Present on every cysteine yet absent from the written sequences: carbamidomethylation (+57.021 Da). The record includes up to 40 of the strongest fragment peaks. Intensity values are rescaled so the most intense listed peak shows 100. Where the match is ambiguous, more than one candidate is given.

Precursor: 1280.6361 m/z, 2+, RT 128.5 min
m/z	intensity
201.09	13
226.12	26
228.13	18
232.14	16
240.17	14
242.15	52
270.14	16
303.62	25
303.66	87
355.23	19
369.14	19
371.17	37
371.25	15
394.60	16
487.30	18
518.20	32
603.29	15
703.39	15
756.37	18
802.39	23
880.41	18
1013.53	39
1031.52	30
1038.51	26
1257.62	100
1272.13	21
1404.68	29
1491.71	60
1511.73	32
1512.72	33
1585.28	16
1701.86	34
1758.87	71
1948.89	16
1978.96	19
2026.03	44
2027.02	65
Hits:
#1 QFGMAPGIGPISFPEAQEGLMGIGR - 0.90
Modified residues: none | Precursor mass error: -1.5 ppm | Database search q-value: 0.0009 | Protein: Mitochondrial inner membrane m-AAA protease component paraplegin (SPG7, Q9UQ90) | Protein positions: 664-688 | Species: Homo sapiens | Order taken from the database: Q1-A5, P6-I8, P10-I11, P14-E15, A16-E18, G19-I23, G24-R25
Fragment matches:
201.09	13	internal EA
226.12	26	internal APG
228.13	18	internal GIG
232.14	16	y2
240.17	14	?
242.15	52	?
270.14	16	?
303.62	25	?
303.66	87	?
355.23	19	?
369.14	19	?
371.17	37	?
371.25	15	?
394.60	16	?
487.30	18	?
518.20	32	b5-NH3
603.29	15	?
703.39	15	y7
756.37	18	?
802.39	23	b8
880.41	18	?
1013.53	39	y20²⁺
1031.52	30	y10
1038.51	26	?
1257.62	100	y12
1272.13	21	prec-NH3²⁺
1404.68	29	y13
1491.71	60	y14
1511.73	32	b15-H2O
1512.72	33	b15-NH3
1585.28	16	?
1701.86	34	y16
1758.87	71	y17
1948.89	16	?
1978.96	19	?
2026.03	44	y20
2027.02	65	y20 13C

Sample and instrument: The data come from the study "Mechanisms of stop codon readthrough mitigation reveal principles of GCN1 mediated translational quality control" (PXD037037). The study covers Caenorhabditis elegans and Homo sapiens. The protein sample was treated with trypsin for digestion. Spectra were recorded on Q Exactive HF using HCD fragmentation.